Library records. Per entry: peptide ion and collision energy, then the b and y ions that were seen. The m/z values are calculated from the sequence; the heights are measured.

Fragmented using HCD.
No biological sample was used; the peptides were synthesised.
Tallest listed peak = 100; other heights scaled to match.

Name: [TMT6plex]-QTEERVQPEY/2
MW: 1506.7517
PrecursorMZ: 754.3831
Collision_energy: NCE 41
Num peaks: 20
182.081 10 y1
311.124 9 y2
358.229 71 b1
408.177 46 y3
437.235 48 b5 2+
459.276 39 b2
486.769 9 b6 2+
536.235 3 y4
550.799 16 b7 2+
588.319 100 b3
599.325 7 b8 2+
663.846 14 b9 2+
717.362 64 b4
791.405 35 y6
873.463 10 b5
920.447 45 y7
972.531 12 b6
1049.490 13 y8
1100.590 6 b7
1150.537 26 y9

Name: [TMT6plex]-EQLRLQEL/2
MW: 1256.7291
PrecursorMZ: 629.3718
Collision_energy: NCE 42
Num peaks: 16
132.102 20 y1
261.145 2 y2
359.213 46 b1
378.732 50 b4 2+
389.203 4 y3
435.274 5 b5 2+
487.271 100 b2
499.303 19 b6 2+
502.287 1 y4
563.825 13 b7 2+
600.355 40 b3
658.388 10 y5
756.457 2 b4
771.472 7 y6
869.541 4 b5
899.531 17 y7

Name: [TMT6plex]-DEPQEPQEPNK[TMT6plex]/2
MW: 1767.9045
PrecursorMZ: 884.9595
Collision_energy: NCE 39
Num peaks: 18
345.197 59 b1
376.276 28 y1
471.266 2 y6 2+
474.240 76 b2
490.319 6 y2
571.292 8 b3
587.371 100 y3
648.343 2 y9 2+
699.351 21 b4
716.414 13 y4
828.394 42 b5
844.473 3 y5
925.446 2 b6
941.525 42 y6
1053.505 6 b7
1070.568 4 y7
1182.548 10 b8
1295.679 8 y9

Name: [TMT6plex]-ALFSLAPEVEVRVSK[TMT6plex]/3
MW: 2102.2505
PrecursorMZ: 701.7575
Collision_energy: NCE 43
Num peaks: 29
301.207 100 b1
359.742 5 y4 2+
376.276 35 y1
409.276 58 y5 2+
414.291 52 b2
463.308 34 y2
523.332 25 y7 2+
561.360 37 b3
562.376 38 y3
636.380 20 y9 2+
648.392 52 b4
671.898 13 y10 2+
718.477 3 y4
728.440 5 y11 2+
761.476 34 b5
771.448 5 b12 2+
771.956 9 y12 2+
817.546 9 y5
832.513 40 b6
845.490 7 y13 2+
902.033 5 y14 2+
929.566 6 b7
946.588 3 y6
1045.657 4 y7
1058.608 7 b8
1271.752 23 y9
1286.719 2 b10
1342.789 8 y10
1385.788 3 b11

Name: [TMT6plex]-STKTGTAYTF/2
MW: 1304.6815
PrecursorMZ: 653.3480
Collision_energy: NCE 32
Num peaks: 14
166.086 21 y1
267.134 54 y2
403.234 5 b6 2+
430.197 5 y3
438.753 8 b7 2+
520.285 5 b8 2+
546.345 24 b3
570.809 10 b9 2+
647.393 20 b4
704.414 17 b5
805.462 49 b6
876.499 100 b7
1039.562 62 b8
1140.610 4 b9

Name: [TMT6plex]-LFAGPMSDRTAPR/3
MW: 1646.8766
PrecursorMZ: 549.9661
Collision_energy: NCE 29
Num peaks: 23
175.119 37 y1
272.172 12 y2
300.682 69 y5 2+
343.209 8 y3
343.254 33 b1
401.712 3 y7 2+
444.257 26 y4
490.323 20 b2
515.759 6 y9 2+
561.360 21 b3
579.788 16 y11 2+
600.358 8 y5
602.821 13 b9 2+
618.381 100 b4
653.322 57 y12 2+
688.863 30 b11 2+
715.385 4 y6
737.390 22 b12 2+
846.474 9 b6
933.507 3 b7
1030.510 2 y9
1048.533 20 b8
1087.531 2 y10

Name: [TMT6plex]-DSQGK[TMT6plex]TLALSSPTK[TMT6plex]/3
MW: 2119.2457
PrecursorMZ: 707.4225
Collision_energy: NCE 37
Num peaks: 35
287.692 8 y3 2+
345.197 35 b1
376.276 49 y1
432.229 10 b2
477.323 15 y2
487.787 17 b5 2+
538.311 47 b6 2+
560.288 14 b3
573.850 1 y9 2+
574.376 99 y3
594.853 69 b7 2+
617.309 3 b4
630.372 100 b8 2+
661.408 49 y4
686.914 43 b9 2+
730.430 32 b10 2+
748.440 68 y5
752.479 2 y10 2+
773.946 13 b11 2+
780.990 7 y11 2+
822.472 1 b12 2+
845.019 3 y12 2+
861.524 31 y6
872.996 4 b13 2+
888.535 16 y13 2+
932.561 28 y7
974.567 17 b5
1045.646 9 y8
1075.615 6 b6
1146.693 8 y9
1188.699 6 b7
1259.736 8 b8
1372.820 6 b9
1459.852 3 b10
1546.884 3 b11

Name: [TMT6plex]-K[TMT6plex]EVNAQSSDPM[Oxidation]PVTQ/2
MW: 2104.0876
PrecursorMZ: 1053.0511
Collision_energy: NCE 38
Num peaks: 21
147.076 7 y1
248.124 45 y2
347.193 2 y3
444.245 39 y4
587.428 11 b1
608.359 9 b7 2+
651.875 5 b8 2+
688.333 6 y6
709.388 100 b9 2+
716.471 13 b2
757.914 13 b10 2+
815.539 8 b3
831.432 13 b11 2+
929.582 11 b4
1000.619 8 b5
1128.678 12 b6
1215.710 5 b7
1302.742 4 b8
1417.769 27 b9
1514.822 1 b10
1661.857 1 b11